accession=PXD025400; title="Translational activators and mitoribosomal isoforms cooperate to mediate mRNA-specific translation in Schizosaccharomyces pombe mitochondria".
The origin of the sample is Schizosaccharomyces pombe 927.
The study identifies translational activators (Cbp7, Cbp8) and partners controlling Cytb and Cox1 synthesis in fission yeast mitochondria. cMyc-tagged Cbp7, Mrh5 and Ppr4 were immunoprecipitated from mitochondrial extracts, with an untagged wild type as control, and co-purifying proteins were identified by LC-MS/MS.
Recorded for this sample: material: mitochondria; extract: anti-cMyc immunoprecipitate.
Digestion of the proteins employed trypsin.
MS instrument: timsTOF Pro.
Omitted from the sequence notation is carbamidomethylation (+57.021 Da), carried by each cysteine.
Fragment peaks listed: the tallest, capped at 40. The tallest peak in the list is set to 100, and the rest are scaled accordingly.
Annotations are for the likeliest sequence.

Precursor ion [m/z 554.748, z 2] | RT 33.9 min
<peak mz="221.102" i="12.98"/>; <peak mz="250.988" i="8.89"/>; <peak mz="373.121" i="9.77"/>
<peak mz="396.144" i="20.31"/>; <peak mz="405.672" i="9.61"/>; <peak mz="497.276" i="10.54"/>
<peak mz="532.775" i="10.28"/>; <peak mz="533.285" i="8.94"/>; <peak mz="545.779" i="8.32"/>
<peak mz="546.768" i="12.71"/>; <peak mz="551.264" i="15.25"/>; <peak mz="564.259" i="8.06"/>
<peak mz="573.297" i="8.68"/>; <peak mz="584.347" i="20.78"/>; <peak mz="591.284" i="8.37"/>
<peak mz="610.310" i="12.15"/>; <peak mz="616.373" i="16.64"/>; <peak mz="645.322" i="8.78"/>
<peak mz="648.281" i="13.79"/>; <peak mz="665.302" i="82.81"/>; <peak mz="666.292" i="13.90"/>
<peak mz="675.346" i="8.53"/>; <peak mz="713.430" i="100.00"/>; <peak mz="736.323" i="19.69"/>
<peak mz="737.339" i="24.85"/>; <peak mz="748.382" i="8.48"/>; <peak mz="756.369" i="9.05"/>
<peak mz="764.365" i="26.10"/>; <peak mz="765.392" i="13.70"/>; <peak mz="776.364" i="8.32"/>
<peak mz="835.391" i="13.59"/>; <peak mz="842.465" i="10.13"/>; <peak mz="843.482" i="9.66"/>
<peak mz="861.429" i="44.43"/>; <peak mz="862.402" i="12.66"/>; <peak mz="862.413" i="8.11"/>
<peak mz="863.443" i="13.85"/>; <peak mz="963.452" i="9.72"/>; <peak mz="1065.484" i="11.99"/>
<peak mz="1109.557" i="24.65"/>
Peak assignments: y5 (551.264), y6 +N (665.302), y7 +V (764.365), y8 +P (861.429), y6-NH3 (648.281)
Sequence: CSPVNSMASR
ID confidence: 0.90
Modified residues: only the fixed ones; Chemical formula: C42H73N15O16S2; Matched intensity: 26%; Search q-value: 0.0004; Organism: Schizosaccharomyces pombe; Observed mass: 1107.481 Da; Stretches of unproven order: C1-S2, S6-R10